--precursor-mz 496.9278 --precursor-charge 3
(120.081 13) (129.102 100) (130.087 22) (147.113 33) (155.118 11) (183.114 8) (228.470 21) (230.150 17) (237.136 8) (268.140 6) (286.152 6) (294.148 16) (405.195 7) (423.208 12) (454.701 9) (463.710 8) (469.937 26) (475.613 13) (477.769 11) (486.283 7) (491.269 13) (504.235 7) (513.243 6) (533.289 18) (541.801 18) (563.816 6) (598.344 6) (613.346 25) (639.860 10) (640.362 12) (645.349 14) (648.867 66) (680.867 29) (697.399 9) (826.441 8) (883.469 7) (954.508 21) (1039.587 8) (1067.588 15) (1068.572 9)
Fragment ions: nothing assigned
Leading candidate: none found
Neutral mass: 1487.762 Da

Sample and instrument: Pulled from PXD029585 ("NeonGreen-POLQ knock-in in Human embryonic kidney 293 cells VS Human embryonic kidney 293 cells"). The sample was sourced from Homo sapiens. Recorded for this sample: strain: HEK-293T; material: nuclear extract; extract: mNeonGreen-Trap immunoprecipitation. The digesting enzyme was trypsin. Data were collected with HCD fragmentation on Orbitrap Exploris 480.